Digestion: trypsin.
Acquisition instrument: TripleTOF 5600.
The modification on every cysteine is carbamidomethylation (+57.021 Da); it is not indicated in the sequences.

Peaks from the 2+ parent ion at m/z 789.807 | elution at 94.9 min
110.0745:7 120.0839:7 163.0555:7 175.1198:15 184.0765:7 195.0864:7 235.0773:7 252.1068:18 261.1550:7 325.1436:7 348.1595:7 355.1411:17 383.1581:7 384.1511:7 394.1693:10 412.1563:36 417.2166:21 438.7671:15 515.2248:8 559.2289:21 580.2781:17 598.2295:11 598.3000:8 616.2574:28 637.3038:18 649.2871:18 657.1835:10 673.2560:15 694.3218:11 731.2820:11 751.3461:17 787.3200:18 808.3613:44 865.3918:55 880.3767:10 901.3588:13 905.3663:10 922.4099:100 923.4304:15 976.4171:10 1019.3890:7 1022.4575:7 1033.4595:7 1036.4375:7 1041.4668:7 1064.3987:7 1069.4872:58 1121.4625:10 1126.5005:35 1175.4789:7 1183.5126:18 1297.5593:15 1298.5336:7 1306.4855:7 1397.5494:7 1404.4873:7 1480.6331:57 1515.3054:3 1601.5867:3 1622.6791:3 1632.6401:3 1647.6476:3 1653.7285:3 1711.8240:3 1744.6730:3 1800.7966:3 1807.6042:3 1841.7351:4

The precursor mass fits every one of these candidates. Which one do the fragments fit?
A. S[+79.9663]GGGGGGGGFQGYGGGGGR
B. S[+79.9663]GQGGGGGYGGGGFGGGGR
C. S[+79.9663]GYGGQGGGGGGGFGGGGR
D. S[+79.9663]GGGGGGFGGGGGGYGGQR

D
Tally of matched b and y ions: 8 for A, 2 for B, 2 for C and 15 for D.

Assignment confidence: 0.99
Assigned peaks: {"175.1198": "y1", "355.1411": "b6-H3PO4", "412.1563": "b7-H3PO4", "417.2166": "y4", "559.2289": "b8-H3PO4", "580.2781": "y5", "616.2574": "b9-H3PO4", "637.3038": "y6", "649.2871": "y16 2+", "673.2560": "b10-H3PO4", "694.3218": "y7", "751.3461": "y8", "787.3200": "b12-H3PO4", "808.3613": "y9", "865.3918": "y10", "901.3588": "b14-H3PO4", "922.4099": "y11", "1064.3987": "b15-H3PO4", "1069.4872": "y12", "1126.5005": "y13", "1183.5126": "y14", "1297.5593": "y16", "1404.4873": "b18"}